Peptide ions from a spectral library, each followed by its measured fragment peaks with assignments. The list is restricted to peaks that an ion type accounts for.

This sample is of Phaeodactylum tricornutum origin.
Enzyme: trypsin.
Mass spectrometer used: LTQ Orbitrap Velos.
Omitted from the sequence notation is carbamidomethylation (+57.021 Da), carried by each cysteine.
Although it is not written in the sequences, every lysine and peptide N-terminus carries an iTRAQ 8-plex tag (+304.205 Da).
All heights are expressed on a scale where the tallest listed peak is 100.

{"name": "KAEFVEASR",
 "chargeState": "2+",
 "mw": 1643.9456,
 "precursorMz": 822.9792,
 "mz_values": [112.09, 158.09, 175.12, 245.12, 262.15, 305.21, 316.16, 333.19, 348.15, 447.22, 462.23, 542.83, 561.30, 592.36, 656.89, 692.40, 708.37, 737.51, 813.97, 814.47, 819.41, 837.41, 908.45, 937.59, 1084.65],
 "intensity_values": [17, 24, 87, 22, 14, 56, 11, 91, 12, 9, 25, 39, 17, 22, 30, 10, 69, 42, 9, 15, 11, 31, 100, 15, 11],
 "assignment": ["imm. R-NH3", "y1-NH3", "y1", "y2-NH3", "y2", "tag ion", "y3-NH3", "y3", "internal-AEF", "internal-AEFV", "y4", "b4 2+", "y5", "b5 2+", "b6 2+", "b7 2+", "y6", "b1", "p-H2O 2+", "p-NH3 2+", "y7-H2O", "y7", "y8", "b3", "b4"]}
Conf.: very strong, 99%

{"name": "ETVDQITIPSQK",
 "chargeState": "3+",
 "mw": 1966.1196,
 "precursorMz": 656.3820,
 "mz_values": [101.07, 157.10, 185.09, 187.14, 197.13, 215.14, 244.09, 295.14, 305.21, 313.15, 316.15, 373.23, 373.72, 382.23, 434.25, 438.78, 451.32, 517.29, 535.30, 562.35, 579.37, 606.37, 616.36, 634.37, 648.39, 666.41, 745.45, 749.40, 763.46, 849.46, 877.45, 962.54, 977.59, 990.54, 1073.57, 1091.59, 1186.65, 1204.67],
 "intensity_values": [5, 7, 4, 2, 5, 3, 8, 2, 6, 2, 1, 2, 2, 41, 14, 3, 23, 2, 12, 4, 9, 2, 4, 27, 1, 19, 3, 25, 100, 4, 47, 2, 7, 10, 34, 16, 4, 4],
 "assignment": ["imm. Q", "internal-PS-CO", "internal-PS", "internal-IT-CO", "internal-IT-H2O", "internal-IT", "internal-DQ", "internal-PSQ-H2O", "tag ion", "internal-PSQ", "internal-TVD", "y4-H2O 2+", "y4-NH3 2+", "y4 2+", "b1", "y5 2+", "y1", "b2-H2O", "b2", "y2-NH3", "y2", "a3", "b3-H2O", "b3", "y3-H2O", "y3", "y4-H2O", "b4", "y4", "a5", "b5", "a6", "y6", "b6", "b7-H2O", "b7", "b8-H2O", "b8"]}
Conf.: very strong, 99%

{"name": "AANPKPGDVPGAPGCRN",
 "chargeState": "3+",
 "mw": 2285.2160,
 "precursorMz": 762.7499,
 "mz_values": [270.11, 305.21, 376.25, 414.69, 447.28, 545.84, 561.33, 586.24, 603.27, 622.88, 644.40, 658.38, 680.39, 729.93, 731.32, 756.74, 757.07, 799.46, 806.97, 811.35, 828.38, 842.48, 863.46, 920.48, 920.97, 927.45, 955.99, 1042.45, 1178.53, 1179.51, 1196.55],
 "intensity_values": [5, 21, 39, 7, 24, 99, 65, 10, 25, 4, 5, 6, 91, 27, 6, 4, 41, 6, 6, 13, 79, 12, 30, 5, 9, 67, 14, 6, 10, 13, 100],
 "assignment": ["internal-PGD", "tag ion", "b1", "y8 2+", "b2", "b5 2+", "b3", "y5-NH3", "y5", "b7 2+", "internal-NPK", "b4", "b8 2+", "b9 2+", "y7", "p-H2O 3+", "p-NH3 3+", "internal-PKPGD", "b11 2+", "y8-NH3", "y8", "b12 2+", "y14 2+", "y15 2+", "y15 2+ M+1", "y9", "y16 2+", "y10", "y12-H2O", "y12-NH3", "y12"]}
Conf.: very strong, 99%

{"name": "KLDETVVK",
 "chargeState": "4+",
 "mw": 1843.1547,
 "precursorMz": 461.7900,
 "mz_values": [102.06, 245.08, 275.70, 305.21, 369.26, 425.80, 433.30, 451.32, 483.31, 547.83, 550.38, 589.35, 598.36, 638.88, 647.89, 649.45],
 "intensity_values": [5, 2, 14, 13, 19, 20, 4, 100, 34, 39, 58, 62, 75, 9, 33, 5],
 "assignment": ["imm. E", "internal-DE", "y2 2+", "tag ion", "b1 2+", "b2 2+", "y1-H2O", "y1", "b3 2+", "b4 2+", "y2", "b5-H2O 2+", "b5 2+", "b6-H2O 2+", "b6 2+", "y3"]}
Conf.: strong, 90%

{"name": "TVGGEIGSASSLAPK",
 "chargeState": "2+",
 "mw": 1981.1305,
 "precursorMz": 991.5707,
 "mz_values": [129.10, 157.10, 244.09, 305.21, 378.26, 406.26, 433.30, 451.32, 477.33, 487.31, 505.32, 548.37, 562.35, 720.42, 730.40, 732.49, 748.41, 819.52, 861.49, 906.55, 918.52, 987.53, 1005.54, 1048.58, 1058.57, 1076.59, 1121.64, 1145.62, 1163.61, 1222.66, 1232.64, 1250.64, 1335.73, 1345.72, 1363.73, 1416.74, 1434.77],
 "intensity_values": [3, 4, 2, 14, 3, 38, 3, 21, 7, 10, 23, 100, 11, 12, 2, 3, 48, 3, 22, 3, 12, 8, 10, 2, 3, 10, 2, 3, 8, 3, 14, 10, 4, 8, 11, 2, 8],
 "assignment": ["internal-VG-CO", "internal-VG", "internal-GGE", "tag ion", "a1", "b1", "y1-H2O", "y1", "a2", "b2-H2O", "b2", "y2", "b3", "a5", "b5-H2O", "y4", "b5", "y5", "b6", "y6", "b7", "b8-H2O", "b8", "a9", "b9-H2O", "b9", "y9", "b10-H2O", "b10", "a11", "b11-H2O", "b11", "a12", "b12-H2O", "b12", "b13-H2O", "b13"]}
Conf.: very strong, 99%